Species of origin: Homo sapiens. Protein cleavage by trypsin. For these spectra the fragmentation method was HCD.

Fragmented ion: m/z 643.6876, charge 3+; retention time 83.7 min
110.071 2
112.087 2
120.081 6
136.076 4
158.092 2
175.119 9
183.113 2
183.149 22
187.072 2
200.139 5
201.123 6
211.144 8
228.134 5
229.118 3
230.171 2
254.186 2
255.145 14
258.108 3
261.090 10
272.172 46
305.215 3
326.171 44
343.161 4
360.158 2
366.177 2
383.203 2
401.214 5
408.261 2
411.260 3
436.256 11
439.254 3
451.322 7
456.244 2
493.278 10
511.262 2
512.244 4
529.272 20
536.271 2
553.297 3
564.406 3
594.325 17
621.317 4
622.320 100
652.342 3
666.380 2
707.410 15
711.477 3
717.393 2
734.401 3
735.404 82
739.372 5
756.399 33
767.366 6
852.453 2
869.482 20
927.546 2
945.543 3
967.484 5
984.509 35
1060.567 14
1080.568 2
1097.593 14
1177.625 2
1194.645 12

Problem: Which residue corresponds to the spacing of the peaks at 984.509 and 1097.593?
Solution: The gap is 113.084, which matches leucine or isoleucine (L/I), residue mass 113.084.

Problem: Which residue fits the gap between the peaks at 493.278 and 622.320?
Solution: The observed gap, 129.042, agrees with the residue mass of glutamate (E), 129.043.

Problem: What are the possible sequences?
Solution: {"(+304.21)-MGELPLDINIQEPR": 0.99}

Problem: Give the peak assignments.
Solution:
| m/z | ion |
|---|---|
| 112.087 | immonium R-NH3 |
| 158.092 | y1-NH3 |
| 175.119 | y1 |
| 183.149 | internal LP-CO |
| 187.072 | internal GE |
| 200.139 | internal IN-CO |
| 201.123 | internal LD-CO |
| 211.144 | internal LP |
| 228.134 | internal IN |
| 229.118 | internal LD |
| 255.145 | y2-NH3 |
| 258.108 | internal QE |
| 272.172 | y2 |
| 305.215 | cleaved tag |
| 326.171 | internal PLD |
| 343.161 | internal DIN |
| 383.203 | y3-H2O |
| 401.214 | y3 |
| 408.261 | a1 |
| 436.256 | b1 |
| 439.254 | internal LPLD |
| 456.244 | internal LDIN |
| 493.278 | b2 |
| 511.262 | y4-H2O |
| 512.244 | y4-NH3 |
| 529.272 | y4 |
| 553.297 | internal PLDIN |
| 594.325 | a3 |
| 622.320 | b3 |
| 666.380 | internal PLDINI |
| 707.410 | a4 |
| 717.393 | b4-H2O |
| 735.404 | b4 |
| 739.372 | y6-NH3 |
| 756.399 | y6 |
| 852.453 | y7-NH3 |
| 869.482 | y7 |
| 945.543 | b6 |
| 967.484 | y8-NH3 |
| 984.509 | y8 |
| 1060.567 | b7 |
| 1080.568 | y9-NH3 |
| 1097.593 | y9 |
| 1177.625 | y10-NH3 |
| 1194.645 | y10 |

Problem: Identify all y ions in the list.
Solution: y1, y2, y3, y4, y6, y7, y8, y9 and y10.

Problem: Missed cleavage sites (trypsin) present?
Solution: None were missed.